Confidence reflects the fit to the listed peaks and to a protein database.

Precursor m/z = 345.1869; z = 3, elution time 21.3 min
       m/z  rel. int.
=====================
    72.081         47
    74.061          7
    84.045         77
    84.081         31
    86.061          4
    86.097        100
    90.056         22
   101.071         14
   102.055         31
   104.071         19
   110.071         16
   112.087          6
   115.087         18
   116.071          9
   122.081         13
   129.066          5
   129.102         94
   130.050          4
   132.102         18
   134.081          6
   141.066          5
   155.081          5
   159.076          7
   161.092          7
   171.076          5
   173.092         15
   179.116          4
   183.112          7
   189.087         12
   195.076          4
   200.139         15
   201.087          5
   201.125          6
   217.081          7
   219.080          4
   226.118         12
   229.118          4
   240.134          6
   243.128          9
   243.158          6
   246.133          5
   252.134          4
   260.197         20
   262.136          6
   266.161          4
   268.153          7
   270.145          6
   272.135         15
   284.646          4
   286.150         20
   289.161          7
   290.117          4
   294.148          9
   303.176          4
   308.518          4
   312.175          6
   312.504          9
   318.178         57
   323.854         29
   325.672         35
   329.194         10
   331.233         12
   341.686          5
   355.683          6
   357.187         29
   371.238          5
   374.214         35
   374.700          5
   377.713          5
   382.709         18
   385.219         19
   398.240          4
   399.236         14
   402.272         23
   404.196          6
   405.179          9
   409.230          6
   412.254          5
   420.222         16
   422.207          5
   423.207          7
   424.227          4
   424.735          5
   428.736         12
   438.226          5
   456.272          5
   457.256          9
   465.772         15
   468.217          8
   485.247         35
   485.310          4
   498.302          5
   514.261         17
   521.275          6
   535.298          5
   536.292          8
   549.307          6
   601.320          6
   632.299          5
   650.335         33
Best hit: REAQM(ox)AAKL, almost certain, 99%
Modified residues: oxidation on M5; Molecular formula: C42H76N14O14S; Monoisotopic mass: 1032.5386 Da; From protein: Stathmin (STMN1, P16949); Precursor neutral mass: 1032.539 Da; Residues the ladder does not order: R1-E2
Annotated peaks:
immonium E-H2O	84.045
immonium K-NH3	84.081
immonium L/I	86.097
immonium Q	101.071
immonium E	102.055
immonium R-NH3	112.087
y1	132.102
b4²⁺	243.128
y2	260.197
b2	286.150
int M(ox)AA	290.117
precursor-CH4SO³⁺	323.854
a3	329.194
y3	331.233
b3	357.187
y4	402.272
b4-NH3	468.217
b4	485.247
y5-CH4SO	485.310
y5	549.307

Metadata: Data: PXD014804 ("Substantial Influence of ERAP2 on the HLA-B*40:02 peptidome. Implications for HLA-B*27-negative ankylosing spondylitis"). Species of origin: Homo sapiens. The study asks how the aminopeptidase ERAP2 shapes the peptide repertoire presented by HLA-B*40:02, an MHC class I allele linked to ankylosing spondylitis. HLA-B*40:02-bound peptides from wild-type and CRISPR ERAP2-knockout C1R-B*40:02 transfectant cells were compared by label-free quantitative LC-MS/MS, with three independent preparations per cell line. Conditions of this sample: strain: HMy2.C1R transfected with HLA-B*40:02; material: B lymphoblastoid cells; extract: HLA class I-bound peptides (W6/32 immunoaffinity, acid elution). Protease treatment was omitted before the peptides were measured. Instrument = Q Exactive; fragmentation = HCD.